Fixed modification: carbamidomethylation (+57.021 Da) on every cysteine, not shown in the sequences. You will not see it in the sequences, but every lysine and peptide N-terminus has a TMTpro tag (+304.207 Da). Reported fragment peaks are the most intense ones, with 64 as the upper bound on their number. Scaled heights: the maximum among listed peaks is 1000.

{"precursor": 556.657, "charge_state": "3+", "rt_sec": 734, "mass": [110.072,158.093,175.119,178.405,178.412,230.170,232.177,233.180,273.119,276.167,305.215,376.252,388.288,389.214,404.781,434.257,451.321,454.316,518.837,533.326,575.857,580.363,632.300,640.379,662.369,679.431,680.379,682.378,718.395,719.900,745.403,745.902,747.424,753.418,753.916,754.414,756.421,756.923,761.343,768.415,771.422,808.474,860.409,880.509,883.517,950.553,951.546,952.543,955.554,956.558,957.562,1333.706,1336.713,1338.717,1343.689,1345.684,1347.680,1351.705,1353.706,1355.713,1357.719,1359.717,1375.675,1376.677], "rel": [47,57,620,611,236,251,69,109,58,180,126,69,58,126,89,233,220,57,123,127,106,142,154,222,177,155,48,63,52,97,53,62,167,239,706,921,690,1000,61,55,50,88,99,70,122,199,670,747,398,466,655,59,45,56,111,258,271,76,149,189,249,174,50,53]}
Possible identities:
1. AKVENEVDR, probable
Modified residues: only the fixed ones; Matched intensity: 15%; Cleavages seen: 7 of 8; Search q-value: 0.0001; Protein: Tetraspanin-3 (TSPAN3, O60637); Location: 109-117; Organism: Homo sapiens
Peak labels:
158.093: y(1)-NH3
175.119: y(1)
273.119: y(2)-NH3
305.215: cleaved tag
376.252: b(1)
389.214: y(3)
404.781: b(2)^2+
454.316: b(3)^2+
518.837: b(4)^2+
575.857: b(5)^2+
632.300: y(5)
640.379: b(6)^2+
747.424: b(8)^2+
761.343: y(6)
860.409: y(7)

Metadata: Taxon: Homo sapiens. The protease used was trypsin. The instrument was Orbitrap Fusion Lumos, and the fragmentation method was HCD.